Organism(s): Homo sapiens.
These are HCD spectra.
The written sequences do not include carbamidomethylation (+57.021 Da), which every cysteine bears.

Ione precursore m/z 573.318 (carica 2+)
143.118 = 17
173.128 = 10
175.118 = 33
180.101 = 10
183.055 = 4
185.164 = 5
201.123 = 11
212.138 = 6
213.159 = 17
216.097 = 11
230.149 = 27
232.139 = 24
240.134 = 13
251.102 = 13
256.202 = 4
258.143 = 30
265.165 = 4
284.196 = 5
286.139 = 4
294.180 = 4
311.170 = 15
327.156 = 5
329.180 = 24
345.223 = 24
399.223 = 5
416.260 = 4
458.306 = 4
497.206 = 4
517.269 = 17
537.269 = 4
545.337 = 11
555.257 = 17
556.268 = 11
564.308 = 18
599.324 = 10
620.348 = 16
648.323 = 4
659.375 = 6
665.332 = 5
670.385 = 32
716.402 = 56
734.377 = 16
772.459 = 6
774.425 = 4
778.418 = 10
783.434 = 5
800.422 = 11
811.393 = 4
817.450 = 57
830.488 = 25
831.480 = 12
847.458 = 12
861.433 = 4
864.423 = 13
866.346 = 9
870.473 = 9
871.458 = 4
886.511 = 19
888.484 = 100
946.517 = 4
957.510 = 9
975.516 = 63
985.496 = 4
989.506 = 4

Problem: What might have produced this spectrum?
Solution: [+42.0106]-KSATGNSILGR
ID confidence: 0.98

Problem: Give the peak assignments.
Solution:
175.118 y(1)+
232.139 y(2)+
345.223 y(3)+
458.306 y(4)+
545.337 y(5)+
659.375 y(6)+
716.402 y(7)+
817.450 y(8)+
888.484 y(9)+
975.516 y(10)+
258.143 b(2)+
329.180 b(3)+
800.422 y(8)-NH3+
870.473 y(9)-H2O+
871.458 y(9)-NH3+
957.510 y(10)-H2O+
240.134 b(2)-H2O+
311.170 b(3)-H2O+
143.118 a(1)+
230.149 a(2)+
564.308 p-H2O++
173.128 SI-CO internal
201.123 SI internal
284.196 ILG internal

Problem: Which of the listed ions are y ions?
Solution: y1, y2, y3, y4, y5, y6, y7, y8, y9 and y10.

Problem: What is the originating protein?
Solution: GTPase IMAP family member 4 (GIMAP4, Q9NUV9), residues 43 to 53; it is shared, with other genes numbering 1.